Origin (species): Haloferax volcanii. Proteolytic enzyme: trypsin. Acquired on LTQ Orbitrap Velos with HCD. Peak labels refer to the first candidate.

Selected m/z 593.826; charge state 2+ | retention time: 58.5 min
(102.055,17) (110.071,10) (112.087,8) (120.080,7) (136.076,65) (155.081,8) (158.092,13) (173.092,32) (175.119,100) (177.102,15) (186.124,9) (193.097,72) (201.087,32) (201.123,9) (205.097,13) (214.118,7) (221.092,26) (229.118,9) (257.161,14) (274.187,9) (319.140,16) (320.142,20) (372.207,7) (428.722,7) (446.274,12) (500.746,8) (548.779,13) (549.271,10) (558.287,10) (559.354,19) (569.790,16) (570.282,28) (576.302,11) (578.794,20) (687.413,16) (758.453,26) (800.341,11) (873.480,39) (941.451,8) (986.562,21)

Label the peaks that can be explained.
102.055 [imm E], 112.087 [imm R-NH3], 158.092 [y1-NH3], 173.092 [a2], 175.119 [y1], 201.087 [b2], 201.123 [internal-TV], 229.118 [internal-LD], 257.161 [y2-NH3], 274.187 [y2], 446.274 [y4], 559.354 [y5], 687.413 [y6], 758.453 [y7], 873.480 [y8], 986.562 [y9]

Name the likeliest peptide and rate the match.
AELDAQLATVR
Match confidence: 99%

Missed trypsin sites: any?
No.